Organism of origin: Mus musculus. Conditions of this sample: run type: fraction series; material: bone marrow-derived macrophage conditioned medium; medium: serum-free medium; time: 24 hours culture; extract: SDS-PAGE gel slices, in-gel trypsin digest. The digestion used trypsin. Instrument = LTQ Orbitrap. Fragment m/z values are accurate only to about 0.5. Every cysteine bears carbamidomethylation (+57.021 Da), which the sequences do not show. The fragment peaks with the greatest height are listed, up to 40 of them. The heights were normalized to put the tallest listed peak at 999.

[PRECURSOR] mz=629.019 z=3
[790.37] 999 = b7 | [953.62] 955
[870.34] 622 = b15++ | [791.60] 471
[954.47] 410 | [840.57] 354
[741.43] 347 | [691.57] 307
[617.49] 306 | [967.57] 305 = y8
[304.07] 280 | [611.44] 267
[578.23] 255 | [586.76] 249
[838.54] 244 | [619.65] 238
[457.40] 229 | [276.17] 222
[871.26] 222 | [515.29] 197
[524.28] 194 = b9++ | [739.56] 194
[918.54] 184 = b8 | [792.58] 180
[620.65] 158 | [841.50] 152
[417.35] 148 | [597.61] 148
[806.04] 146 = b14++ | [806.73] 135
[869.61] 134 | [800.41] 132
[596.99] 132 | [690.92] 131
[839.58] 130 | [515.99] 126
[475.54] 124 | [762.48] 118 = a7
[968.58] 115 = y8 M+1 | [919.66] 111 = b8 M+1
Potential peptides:
  TFFPLALKKHGPICQK	fair
Precursor neutral mass: 1884.035 Da